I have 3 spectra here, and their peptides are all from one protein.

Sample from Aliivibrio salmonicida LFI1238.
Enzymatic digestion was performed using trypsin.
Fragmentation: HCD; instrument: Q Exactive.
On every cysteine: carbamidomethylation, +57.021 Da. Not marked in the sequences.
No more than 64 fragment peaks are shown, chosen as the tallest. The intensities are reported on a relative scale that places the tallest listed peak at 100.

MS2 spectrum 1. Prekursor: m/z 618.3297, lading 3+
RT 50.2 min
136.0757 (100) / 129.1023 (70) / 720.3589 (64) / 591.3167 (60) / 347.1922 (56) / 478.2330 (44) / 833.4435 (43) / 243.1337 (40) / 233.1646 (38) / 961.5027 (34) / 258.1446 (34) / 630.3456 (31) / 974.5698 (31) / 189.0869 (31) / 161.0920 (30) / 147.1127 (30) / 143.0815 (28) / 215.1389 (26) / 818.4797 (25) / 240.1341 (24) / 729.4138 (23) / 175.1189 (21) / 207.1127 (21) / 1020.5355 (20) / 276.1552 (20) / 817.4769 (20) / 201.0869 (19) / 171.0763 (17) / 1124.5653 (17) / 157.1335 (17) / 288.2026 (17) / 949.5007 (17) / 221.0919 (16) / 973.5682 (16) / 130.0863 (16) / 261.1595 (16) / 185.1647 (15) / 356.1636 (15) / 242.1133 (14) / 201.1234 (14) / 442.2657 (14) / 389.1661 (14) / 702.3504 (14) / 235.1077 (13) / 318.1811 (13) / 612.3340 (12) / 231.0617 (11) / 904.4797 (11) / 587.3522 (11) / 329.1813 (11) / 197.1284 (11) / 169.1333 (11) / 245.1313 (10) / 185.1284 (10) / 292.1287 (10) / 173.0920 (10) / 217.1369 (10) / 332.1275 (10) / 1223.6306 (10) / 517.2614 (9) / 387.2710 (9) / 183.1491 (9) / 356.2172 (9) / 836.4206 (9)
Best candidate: STAEKIVYGALELMAEK
Conf.: 99%
Peak labels: y(1) = 147.1127 | y(2) = 276.1552 | y(3) = 347.1922 | y(4) = 478.2330 | y(5) = 591.3167 | y(6) = 720.3589 | y(7) = 833.4435 | y(8) = 904.4797 | y(9) = 961.5027 | y(10) = 1124.5653 | y(11) = 1223.6306 | b(2) = 189.0869 | b(4) = 389.1661 | b(5) = 517.2614 | b(6) = 630.3456 | b(7) = 729.4138 | b(9) = 949.5007 | b(10) = 1020.5355 | y(1)-H2O = 129.1023 | y(1)-NH3 = 130.0863 | y(2)-H2O = 258.1446 | y(3)-H2O = 329.1813 | y(6)-H2O = 702.3504 | b(2)-H2O = 171.0763 | b(3)-H2O = 242.1133 | a(2) = 161.0920 | int. AL-CO = 157.1335 | int. TA = 173.0920 | int. AL = 185.1284 | int. AE = 201.0869 | int. LE-CO = 215.1389 | int. LM-CO = 217.1369 | int. YG = 221.0919 | int. LE = 243.1337 | int. LM = 245.1313 | int. YGA = 292.1287 | int. MAE = 332.1275 | int. LEL = 356.2172 | int. AEKI = 442.2657 | immonium Y = 136.0757
Probably co-isolated: LFGVTTLDVIR, 2+, precursor 617.36. Ions: y(1) = 175.1189 | b(2) = 261.1595 | y(2) = 288.2026 | b(3) = 318.1811 | y(3) = 387.2710 | y(7) = 817.4769 | y(9) = 973.5682

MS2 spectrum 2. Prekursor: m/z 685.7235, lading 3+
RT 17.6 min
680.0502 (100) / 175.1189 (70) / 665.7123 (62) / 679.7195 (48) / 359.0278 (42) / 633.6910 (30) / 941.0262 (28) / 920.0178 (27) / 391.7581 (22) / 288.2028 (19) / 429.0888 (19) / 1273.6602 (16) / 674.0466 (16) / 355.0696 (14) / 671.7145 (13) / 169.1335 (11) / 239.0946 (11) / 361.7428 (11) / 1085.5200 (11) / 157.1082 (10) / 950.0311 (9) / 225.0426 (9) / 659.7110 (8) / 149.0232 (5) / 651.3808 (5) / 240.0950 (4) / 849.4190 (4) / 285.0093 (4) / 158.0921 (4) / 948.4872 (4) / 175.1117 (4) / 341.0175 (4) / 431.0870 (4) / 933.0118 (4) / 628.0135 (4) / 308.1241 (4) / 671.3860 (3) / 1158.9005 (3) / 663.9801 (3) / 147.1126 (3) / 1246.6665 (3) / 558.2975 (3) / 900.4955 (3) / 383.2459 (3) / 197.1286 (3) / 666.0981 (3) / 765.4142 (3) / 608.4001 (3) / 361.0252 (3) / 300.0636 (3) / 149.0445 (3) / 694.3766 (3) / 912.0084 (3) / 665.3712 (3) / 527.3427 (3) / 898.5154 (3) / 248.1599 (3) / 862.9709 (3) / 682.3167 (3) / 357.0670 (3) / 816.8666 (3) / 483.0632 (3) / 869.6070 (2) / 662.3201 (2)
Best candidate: RVGGSTYQVPVEVRPVRR
Conf.: 99%
Peak labels: y(1) = 175.1189 | y(4) = 527.3427 | y(6)++ = 391.7581 | y(16)++ = 900.4955 | y(17)++ = 950.0311 | y(17)+++ = 633.6910 | b(6) = 558.2975 | b(8) = 849.4190 | b(9) = 948.4872 | b(12) = 1273.6602 | b(16)++ = 862.9709 | b(17)++ = 941.0262 | y(1)-H2O = 157.1082 | y(1)-NH3 = 158.0921 | y(6)-NH3++ = 383.2459 | prec-H2O+++ = 679.7195 | prec-NH3+++ = 680.0502 | int. VP-CO = 169.1335 | int. VP = 197.1286

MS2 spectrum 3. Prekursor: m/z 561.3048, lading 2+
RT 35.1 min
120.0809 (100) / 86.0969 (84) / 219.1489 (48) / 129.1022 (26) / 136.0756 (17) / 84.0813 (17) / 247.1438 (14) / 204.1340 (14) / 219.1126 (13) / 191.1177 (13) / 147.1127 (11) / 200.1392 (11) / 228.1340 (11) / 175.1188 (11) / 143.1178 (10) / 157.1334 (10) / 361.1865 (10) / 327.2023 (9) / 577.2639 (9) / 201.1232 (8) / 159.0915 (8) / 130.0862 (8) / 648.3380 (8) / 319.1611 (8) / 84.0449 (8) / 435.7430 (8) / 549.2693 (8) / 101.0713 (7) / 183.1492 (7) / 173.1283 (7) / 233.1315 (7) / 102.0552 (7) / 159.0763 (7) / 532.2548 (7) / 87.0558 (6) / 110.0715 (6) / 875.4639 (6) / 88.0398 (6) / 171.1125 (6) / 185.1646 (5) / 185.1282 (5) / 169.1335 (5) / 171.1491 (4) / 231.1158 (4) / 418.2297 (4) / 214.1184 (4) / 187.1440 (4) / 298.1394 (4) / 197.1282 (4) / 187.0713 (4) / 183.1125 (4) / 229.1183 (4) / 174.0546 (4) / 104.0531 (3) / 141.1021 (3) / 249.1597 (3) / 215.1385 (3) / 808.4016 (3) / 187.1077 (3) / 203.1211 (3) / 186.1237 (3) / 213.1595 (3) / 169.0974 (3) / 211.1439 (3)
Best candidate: FVNIVMVDGK
Conf.: 99%
Peak labels: y(1) = 147.1127 | y(2) = 204.1340 | y(3) = 319.1611 | y(4) = 418.2297 | y(5) = 549.2693 | y(6) = 648.3380 | y(8) = 875.4639 | b(2) = 247.1438 | b(3) = 361.1865 | y(1)-H2O = 129.1022 | y(1)-NH3 = 130.0862 | y(2)-H2O = 186.1237 | y(2)-NH3 = 187.1077 | a(2) = 219.1489 | int. IV-CO = 185.1646 | int. NI-CO = 200.1392 | int. VM-CO = 203.1211 | int. IV = 213.1595 | int. VN = 214.1184 | int. NI = 228.1340 | int. VM = 231.1158 | int. VNI = 327.2023 | immonium K-NH3 = 84.0813 | immonium L/I = 86.0969 | immonium N = 87.0558 | immonium D = 88.0398 | immonium M = 104.0531 | immonium F = 120.0809

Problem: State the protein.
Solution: Small ribosomal subunit protein uS7 (rpsG, B6EPR6).

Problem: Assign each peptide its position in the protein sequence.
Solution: FVNIVMVDGK (26-35), STAEKIVYGALELMAEK (37-53), RVGGSTYQVPVEVRPVRR (79-96).

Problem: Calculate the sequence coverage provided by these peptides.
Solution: 45 of 156 residues, which is 29%.